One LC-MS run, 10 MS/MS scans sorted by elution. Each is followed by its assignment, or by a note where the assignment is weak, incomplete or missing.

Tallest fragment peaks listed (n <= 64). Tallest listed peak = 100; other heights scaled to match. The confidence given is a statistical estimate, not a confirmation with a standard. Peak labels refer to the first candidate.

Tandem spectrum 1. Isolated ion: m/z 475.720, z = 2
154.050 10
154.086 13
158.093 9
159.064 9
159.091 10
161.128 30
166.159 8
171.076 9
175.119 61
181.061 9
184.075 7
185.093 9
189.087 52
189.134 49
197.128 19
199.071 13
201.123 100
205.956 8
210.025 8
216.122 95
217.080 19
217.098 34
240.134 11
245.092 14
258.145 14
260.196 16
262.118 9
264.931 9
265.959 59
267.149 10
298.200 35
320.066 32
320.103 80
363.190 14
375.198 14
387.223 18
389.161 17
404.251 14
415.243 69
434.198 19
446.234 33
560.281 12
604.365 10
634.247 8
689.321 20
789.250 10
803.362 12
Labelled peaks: none
Candidate peptides: unidentified
Measured neutral mass: 949.425 Da

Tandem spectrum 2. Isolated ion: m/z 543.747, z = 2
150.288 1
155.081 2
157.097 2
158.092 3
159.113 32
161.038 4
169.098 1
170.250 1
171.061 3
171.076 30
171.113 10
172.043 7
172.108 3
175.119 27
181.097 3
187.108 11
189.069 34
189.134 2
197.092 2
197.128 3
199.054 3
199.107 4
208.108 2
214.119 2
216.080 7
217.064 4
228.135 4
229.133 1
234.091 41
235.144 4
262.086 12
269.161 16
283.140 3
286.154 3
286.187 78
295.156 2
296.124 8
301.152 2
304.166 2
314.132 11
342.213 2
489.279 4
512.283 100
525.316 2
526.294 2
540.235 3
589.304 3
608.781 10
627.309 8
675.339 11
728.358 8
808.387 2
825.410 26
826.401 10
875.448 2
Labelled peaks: 171.11 -> int(TP-CO) | 172.11 -> y1-NH3 | 181.10 -> int(TP-H2O) | 189.13 -> y1 | 199.11 -> int(TP) | 234.09 -> a2 | 262.09 -> b2 | 269.16 -> y2-NH3 | 286.19 -> y2 | 296.12 -> int(PTD-H2O) | 314.13 -> int(PTD) | 512.28 -> y4 | 627.31 -> y5 | 728.36 -> y6 | 808.39 -> y7-NH3 | 825.41 -> y7
Candidate peptides: {"C(cam)TPTDPEPR(me)": 0.90}
Monoisotopic mass: 1085.4812 Da
Bonds covered: 6 of 8
Measured neutral mass: 1085.479 Da

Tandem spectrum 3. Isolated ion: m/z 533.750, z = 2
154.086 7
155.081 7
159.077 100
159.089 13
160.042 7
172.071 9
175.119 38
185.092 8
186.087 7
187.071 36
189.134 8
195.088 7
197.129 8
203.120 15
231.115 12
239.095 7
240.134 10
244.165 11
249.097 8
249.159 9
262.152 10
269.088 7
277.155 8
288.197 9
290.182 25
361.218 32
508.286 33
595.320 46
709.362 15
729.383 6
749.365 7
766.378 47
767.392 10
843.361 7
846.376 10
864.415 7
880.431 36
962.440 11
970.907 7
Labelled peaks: 159.08 -> a2 | 172.07 -> int(NG) | 186.09 -> int(AN) | 187.07 -> b2 | 189.13 -> y1 | 290.18 -> y2 | 361.22 -> y3 | 508.29 -> y4 | 595.32 -> y5 | 709.36 -> y6 | 766.38 -> y7 | 880.43 -> y8
Candidate peptides: {"DANGNSFATR(me)": 0.90}
Monoisotopic mass: 1065.4839 Da
Bonds covered: 8 of 9
Measured neutral mass: 1065.485 Da

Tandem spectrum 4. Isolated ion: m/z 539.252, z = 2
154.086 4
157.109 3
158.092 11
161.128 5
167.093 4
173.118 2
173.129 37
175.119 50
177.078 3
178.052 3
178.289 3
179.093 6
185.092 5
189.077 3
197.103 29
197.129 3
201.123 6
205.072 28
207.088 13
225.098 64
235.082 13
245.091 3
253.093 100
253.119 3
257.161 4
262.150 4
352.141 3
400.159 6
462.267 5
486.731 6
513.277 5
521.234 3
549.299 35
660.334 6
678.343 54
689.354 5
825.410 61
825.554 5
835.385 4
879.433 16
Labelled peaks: 157.11 -> y1-H2O | 158.09 -> y1-NH3 | 173.13 -> int(TV-CO) | 175.12 -> y1 | 201.12 -> int(TV) | 225.10 -> a2 | 235.08 -> b2-H2O | 253.09 -> b2 | 257.16 -> y2-NH3 | 352.14 -> b6^2+ | 400.16 -> b3 | 462.27 -> y4 | 549.30 -> y5 | 660.33 -> y6-H2O | 678.34 -> y6 | 825.41 -> y7
Candidate peptides: {"(fo)-SHFESSTVR": 0.80, "S(fo)HFESSTVR": 0.10}
Measured neutral mass: 1076.489 Da

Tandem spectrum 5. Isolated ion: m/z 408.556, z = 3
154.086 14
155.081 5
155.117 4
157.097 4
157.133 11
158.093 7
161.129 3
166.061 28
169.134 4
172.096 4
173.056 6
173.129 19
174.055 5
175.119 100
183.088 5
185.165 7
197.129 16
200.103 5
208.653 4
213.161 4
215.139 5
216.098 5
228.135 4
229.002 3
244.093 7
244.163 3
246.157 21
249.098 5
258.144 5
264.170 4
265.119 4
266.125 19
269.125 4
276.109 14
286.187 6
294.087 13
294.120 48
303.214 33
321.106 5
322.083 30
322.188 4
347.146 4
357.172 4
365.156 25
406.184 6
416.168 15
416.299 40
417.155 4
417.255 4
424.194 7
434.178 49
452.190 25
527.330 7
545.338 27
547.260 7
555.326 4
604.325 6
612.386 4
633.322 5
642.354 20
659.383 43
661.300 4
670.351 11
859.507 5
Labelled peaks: 158.09 -> y1-NH3 | 166.06 -> b1 | 175.12 -> y1 | 200.10 -> int(QA) | 208.65 -> y3^2+ | 216.10 -> int(NE-CO) | 228.14 -> int(IN) | 244.09 -> int(NE) | 264.17 -> y4-H2O^2+ | 266.13 -> a2 | 276.11 -> b2-H2O | 286.19 -> y2-NH3 | 294.12 -> b2 | 303.21 -> y2 | 347.15 -> b3-H2O | 365.16 -> b3 | 416.30 -> y3 | 424.19 -> a4 | 434.18 -> b4-H2O | 452.19 -> b4 | 527.33 -> y4-H2O | 545.34 -> y4 | 547.26 -> b5-H2O | 642.35 -> y5-NH3 | 659.38 -> y5 | 661.30 -> b6-H2O | 859.51 -> y7
Candidate peptides: {"(fo)-HQASINELKR": 0.90}
Monoisotopic mass: 1222.6418 Da
Bonds covered: 9 of 9
Measured neutral mass: 1222.646 Da

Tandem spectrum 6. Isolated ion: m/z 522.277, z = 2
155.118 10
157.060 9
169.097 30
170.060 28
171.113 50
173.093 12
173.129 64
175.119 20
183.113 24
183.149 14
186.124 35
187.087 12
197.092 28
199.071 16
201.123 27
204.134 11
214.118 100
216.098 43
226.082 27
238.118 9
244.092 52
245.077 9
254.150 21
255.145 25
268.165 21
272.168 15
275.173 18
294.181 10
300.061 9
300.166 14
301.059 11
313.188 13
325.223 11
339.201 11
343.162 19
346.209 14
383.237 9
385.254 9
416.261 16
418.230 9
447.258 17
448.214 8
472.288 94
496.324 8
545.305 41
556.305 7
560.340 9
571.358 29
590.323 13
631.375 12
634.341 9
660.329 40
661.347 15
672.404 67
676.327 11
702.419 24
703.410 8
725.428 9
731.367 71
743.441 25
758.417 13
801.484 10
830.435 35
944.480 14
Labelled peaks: 186.12 -> a2 | 197.09 -> b2-NH3 | 214.12 -> b2 | 300.17 -> y2-NH3 | 313.19 -> b3 | 416.26 -> y3 | 545.31 -> y4 | 660.33 -> y5 | 731.37 -> y6 | 830.44 -> y7 | 944.48 -> y8
Candidate peptides: {"VNVADEVQR(me)": 0.65}
Measured neutral mass: 1042.539 Da

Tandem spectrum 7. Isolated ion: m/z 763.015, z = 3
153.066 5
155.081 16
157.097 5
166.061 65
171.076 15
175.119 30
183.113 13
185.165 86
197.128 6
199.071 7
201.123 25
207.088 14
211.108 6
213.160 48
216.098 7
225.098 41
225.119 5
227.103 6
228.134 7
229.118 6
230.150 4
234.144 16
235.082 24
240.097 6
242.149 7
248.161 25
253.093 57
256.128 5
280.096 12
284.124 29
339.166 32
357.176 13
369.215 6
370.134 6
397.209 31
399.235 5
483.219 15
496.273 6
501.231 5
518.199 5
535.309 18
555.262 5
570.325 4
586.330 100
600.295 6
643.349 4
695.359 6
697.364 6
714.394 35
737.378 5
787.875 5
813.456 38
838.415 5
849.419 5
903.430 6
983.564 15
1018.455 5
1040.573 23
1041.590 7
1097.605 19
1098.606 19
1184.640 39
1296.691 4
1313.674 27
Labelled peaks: 166.06 -> b1 | 225.10 -> a2 | 230.15 -> y2-H2O | 235.08 -> b2-H2O | 248.16 -> y2 | 253.09 -> b2 | 256.13 -> int(TGP) | 284.12 -> int(PGE) | 369.22 -> int(ITGP) | 397.21 -> int(PGEI) | 518.20 -> b5-H2O | 535.31 -> y5 | 838.42 -> y8 | 1018.46 -> b11
Candidate peptides: {"(fo)-HSPGEITGPGGHFM(ox)TSDSSLTK": 0.35}
Measured neutral mass: 2286.023 Da

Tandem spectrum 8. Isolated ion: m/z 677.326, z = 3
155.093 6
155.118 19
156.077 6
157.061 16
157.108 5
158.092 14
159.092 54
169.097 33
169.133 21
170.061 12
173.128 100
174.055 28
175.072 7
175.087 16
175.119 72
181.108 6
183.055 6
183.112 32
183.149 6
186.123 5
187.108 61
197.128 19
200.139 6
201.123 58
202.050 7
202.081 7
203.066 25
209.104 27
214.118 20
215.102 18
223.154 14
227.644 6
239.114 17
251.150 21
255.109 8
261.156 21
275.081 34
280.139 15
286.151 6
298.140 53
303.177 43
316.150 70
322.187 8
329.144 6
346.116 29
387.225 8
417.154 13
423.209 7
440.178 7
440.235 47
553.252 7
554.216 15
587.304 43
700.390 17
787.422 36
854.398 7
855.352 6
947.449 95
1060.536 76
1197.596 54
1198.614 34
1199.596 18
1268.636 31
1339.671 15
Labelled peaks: 157.11 -> y1-H2O | 158.09 -> y1-NH3 | 173.13 -> a2 | 175.07 -> int(SD-CO) | 175.12 -> y1 | 181.11 -> int(AH-CO) | 183.11 -> b2-H2O | 186.12 -> int(VN-CO) | 187.11 -> int(DV-CO) | 201.12 -> b2 | 203.07 -> int(SD) | 209.10 -> int(AH) | 214.12 -> int(VN) | 215.10 -> int(DV) | 223.15 -> int(HL-CO) | 251.15 -> int(HL) | 275.08 -> int(NC(cam)) | 280.14 -> int(AAH) | 286.15 -> y2-NH3 | 298.14 -> b3-H2O | 303.18 -> y2 | 316.15 -> b3 | 322.19 -> int(AHL) | 329.14 -> int(DVN) | 346.12 -> int(NC(cam)A) | 417.15 -> int(NC(cam)AA) | 423.21 -> y3-NH3 | 440.24 -> y3 | 587.30 -> y4 | 700.39 -> y5 | 787.42 -> y6 | 854.40 -> b15-H2O^2+ | 947.45 -> y7 | 1060.54 -> y8 | 1197.60 -> y9 | 1268.64 -> y10 | 1339.67 -> y11
Candidate peptides: {"LSDVNC(cam)AAHLC(cam)SLFHQR as its M+2 isotope": 0.98}
Monoisotopic mass: 2026.9465 Da
Bonds covered: 13 of 16
Measured neutral mass: 2028.956 Da (M+2 peak)

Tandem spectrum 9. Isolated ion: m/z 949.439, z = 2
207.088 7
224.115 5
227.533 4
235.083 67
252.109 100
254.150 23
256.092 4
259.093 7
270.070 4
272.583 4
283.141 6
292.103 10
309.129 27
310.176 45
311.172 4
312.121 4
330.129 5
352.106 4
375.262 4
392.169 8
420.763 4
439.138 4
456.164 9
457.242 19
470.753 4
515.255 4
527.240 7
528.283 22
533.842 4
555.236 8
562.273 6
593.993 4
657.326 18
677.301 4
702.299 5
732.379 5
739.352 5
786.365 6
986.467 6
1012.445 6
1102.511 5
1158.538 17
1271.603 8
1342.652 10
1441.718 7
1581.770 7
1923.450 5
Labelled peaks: 224.12 -> a2 | 235.08 -> b2-NH3 | 252.11 -> b2 | 259.09 -> int(EE) | 292.10 -> b3-NH3 | 309.13 -> b3 | 310.18 -> y2 | 312.12 -> int(EEA-H2O) | 330.13 -> int(EEA) | 392.17 -> b4-CH4SO | 439.14 -> b4-NH3 | 456.16 -> b4 | 457.24 -> y3 | 527.24 -> a5 | 528.28 -> y4 | 555.24 -> b5 | 562.27 -> b6-CH4SO | 657.33 -> y5 | 732.38 -> b8-CH4SO | 739.35 -> b7 | 786.37 -> y6 | 986.47 -> y8 | 1012.45 -> b10 | 1158.54 -> y10 | 1271.60 -> y11 | 1342.65 -> y12 | 1441.72 -> y13 | 1581.77 -> y15-CH4SO
Candidate peptides: {"NHGM(ox)VALGDTVEEAFYK as its M+1 isotope": 0.90}
Monoisotopic mass: 1895.8724 Da
Bonds covered: 13 of 16
Measured neutral mass: 1896.863 Da (M+1 peak)

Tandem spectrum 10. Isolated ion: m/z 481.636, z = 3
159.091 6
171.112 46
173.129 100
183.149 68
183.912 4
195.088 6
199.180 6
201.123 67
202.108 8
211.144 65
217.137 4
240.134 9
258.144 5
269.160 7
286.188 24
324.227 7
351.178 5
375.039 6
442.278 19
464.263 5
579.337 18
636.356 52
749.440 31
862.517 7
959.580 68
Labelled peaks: 171.11 -> b2 | 173.13 -> int(SI-CO) | 183.15 -> int(LP-CO) | 195.09 -> int(GH) | 201.12 -> int(SI) | 211.14 -> int(LP) | 240.13 -> b3-H2O | 258.14 -> b3 | 269.16 -> y2-NH3 | 286.19 -> y2 | 324.23 -> int(ILP) | 351.18 -> int(GHGV) | 442.28 -> y4 | 579.34 -> y5 | 636.36 -> y6 | 749.44 -> y7 | 862.52 -> y8 | 959.58 -> y9
Candidate peptides: {"AVSILPLLGHGVPR(me)": 0.90}
Monoisotopic mass: 1441.8769 Da
Bonds covered: 9 of 13
Measured neutral mass: 1441.886 Da

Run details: The sample derives from Mus musculus. For digestion, trypsin was used. The mass spectrometer used was Q Exactive, with HCD as the fragmentation method.